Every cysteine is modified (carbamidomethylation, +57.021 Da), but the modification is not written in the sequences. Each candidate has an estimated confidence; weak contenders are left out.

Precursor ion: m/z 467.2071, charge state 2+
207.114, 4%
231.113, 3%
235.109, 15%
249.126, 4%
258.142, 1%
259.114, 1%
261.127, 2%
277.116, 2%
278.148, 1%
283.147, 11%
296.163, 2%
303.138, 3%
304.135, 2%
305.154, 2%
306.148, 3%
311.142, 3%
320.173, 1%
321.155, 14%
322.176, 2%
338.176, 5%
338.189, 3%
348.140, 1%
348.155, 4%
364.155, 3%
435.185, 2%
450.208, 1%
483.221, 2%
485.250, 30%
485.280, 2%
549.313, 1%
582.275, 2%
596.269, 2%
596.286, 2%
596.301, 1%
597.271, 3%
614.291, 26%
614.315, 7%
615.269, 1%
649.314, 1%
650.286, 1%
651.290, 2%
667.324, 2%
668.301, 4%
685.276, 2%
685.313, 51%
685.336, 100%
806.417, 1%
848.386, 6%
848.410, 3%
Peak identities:
y2+ +YR 338.176
y3+ +F 485.250
y4+ +E 614.291
y5+ +A 685.336
y2-H2O+ 320.173
y2-NH3+ 321.155
y4-H2O+ 596.286
y4-NH3+ 597.271
y5-H2O+ 667.324
y5-NH3+ 668.301
internal EF 277.116
internal AEF 348.155
Assignment: TM[Oxidation]AEFYR (0.98)
Molecular formula: C41H60N10O13S
Theoretical neutral mass: 932.4062 Da
Bonds covered: 4 of 6
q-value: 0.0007
Taxon: Mus musculus
Residues whose order the peaks leave open: T1-M2, Y6-R7

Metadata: This sample is of Mus musculus origin. Experimental condition: run type: fraction series; material: cardiac mitochondria; extract: SDS-PAGE in-gel tryptic digest. enzyme=trypsin. Instrument: TripleTOF 5600.